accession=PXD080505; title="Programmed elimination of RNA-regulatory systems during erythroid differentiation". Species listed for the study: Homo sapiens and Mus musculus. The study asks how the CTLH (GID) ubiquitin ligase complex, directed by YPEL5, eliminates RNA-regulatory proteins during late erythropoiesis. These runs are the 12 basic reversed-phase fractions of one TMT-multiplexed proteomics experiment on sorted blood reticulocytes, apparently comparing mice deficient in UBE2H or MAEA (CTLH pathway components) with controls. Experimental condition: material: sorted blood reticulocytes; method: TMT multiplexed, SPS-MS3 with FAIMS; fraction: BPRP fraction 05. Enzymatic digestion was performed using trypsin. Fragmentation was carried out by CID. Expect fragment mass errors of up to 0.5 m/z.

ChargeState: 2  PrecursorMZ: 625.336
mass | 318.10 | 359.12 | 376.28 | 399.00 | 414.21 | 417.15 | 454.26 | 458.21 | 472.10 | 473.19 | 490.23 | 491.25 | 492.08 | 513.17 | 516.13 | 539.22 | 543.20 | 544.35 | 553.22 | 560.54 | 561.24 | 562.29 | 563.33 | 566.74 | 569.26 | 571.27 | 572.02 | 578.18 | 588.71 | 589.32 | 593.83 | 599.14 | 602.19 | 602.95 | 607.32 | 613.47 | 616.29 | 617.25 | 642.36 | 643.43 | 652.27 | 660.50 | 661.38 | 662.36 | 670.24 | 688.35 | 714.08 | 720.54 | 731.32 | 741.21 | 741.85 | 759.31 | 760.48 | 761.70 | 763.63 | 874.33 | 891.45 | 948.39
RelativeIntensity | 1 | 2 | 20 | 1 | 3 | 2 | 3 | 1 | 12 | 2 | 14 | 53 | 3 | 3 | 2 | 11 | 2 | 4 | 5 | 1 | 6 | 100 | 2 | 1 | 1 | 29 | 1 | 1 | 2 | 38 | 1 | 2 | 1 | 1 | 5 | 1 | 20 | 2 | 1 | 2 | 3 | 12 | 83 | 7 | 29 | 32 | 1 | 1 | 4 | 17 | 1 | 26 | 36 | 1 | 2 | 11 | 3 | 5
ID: ATEGMVVADK[+229.1629]
Confidence: 0.99
Competing matches: none close
Formula: C50[13C]4H93N12[15N]O18S
Calculated mass: 1248.6587 Da
Share of listed intensity explained: 88%
Ions assigned: y1 = 376.28 | y2 = 491.25 | y3 = 562.29 | y4 = 661.38 | y5 = 760.48 | y6 = 891.45 | y7 = 948.39 | y8(2+) = 539.22 | b5 = 490.23 | b6 = 589.32 | b7 = 688.35 | b8 = 759.31 | b9 = 874.33 | y3-H2O = 544.35 | b5-H2O = 472.10 | b6-H2O = 571.27 | b7-H2O = 670.24 | b8-H2O = 741.21 | a6 = 561.24 | a8 = 731.32 | p-H2O(2+) = 616.29 | y2 isotope = 492.08 | y3 isotope = 563.33 | y4 isotope = 662.36